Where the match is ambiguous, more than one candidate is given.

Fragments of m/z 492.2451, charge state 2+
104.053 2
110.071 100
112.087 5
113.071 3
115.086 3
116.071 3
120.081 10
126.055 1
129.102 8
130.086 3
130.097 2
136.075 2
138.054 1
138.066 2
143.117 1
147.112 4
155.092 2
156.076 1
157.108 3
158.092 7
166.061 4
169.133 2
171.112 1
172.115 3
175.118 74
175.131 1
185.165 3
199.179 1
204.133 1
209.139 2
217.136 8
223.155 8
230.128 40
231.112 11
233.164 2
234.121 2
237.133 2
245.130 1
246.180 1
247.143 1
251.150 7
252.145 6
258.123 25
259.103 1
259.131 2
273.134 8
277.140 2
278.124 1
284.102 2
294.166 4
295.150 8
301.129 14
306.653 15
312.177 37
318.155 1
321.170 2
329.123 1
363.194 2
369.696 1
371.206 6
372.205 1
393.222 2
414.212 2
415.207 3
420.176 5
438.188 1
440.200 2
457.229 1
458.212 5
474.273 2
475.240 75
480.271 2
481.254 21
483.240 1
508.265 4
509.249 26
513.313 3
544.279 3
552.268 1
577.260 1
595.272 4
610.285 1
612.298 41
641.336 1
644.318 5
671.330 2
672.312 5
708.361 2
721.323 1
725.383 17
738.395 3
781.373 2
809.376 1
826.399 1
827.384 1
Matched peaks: 175.118 (y1 +R); 312.177 (y2 +H); 475.240 (y3 +Y); 612.298 (y4 +H); 306.653 (y4 2+); 725.383 (y5 +L); 363.194 (y5 2+); 509.249 (b4); 672.312 (b5 +Y); 809.376 (b6 +H); 157.108 (y1-H2O); 158.092 (y1-NH3); 294.166 (y2-H2O); 295.150 (y2-NH3); 457.229 (y3-H2O); 458.212 (y3-NH3); 595.272 (y4-NH3); 708.361 (y5-NH3); 231.112 (a2); 481.254 (a4); 644.318 (a5); 781.373 (a6); 483.240 (precursor-H2O 2+); 223.155 (int(LH-CO)); 251.150 (int(LH)); 273.134 (int(HY-CO)); 301.129 (int(HY)); 414.212 (int(LHY)); 438.188 (int(HYH)); 110.071 (H immonium); 112.087 (R-NH3 immonium); 120.081 (F immonium); 136.075 (Y immonium)
Possible identities:
1) (-17.03)-QFLHYHR (99%)
PTMs: cyclisation to pyroglutamate on the N-terminus | Formula: C47H62N14O10 | Error: -1.7 ppm | Matched intensity: 72% | Backbone bonds with an ion: 5 of 6 | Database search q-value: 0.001 | Precursor neutral mass: 982.476 Da

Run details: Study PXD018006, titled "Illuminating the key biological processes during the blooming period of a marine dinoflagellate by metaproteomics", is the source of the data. Organism of origin: Prorocentrum donghaiense. The digesting enzyme was trypsin. The measurements used Q Exactive HF as the mass spectrometer and HCD for fragmentation.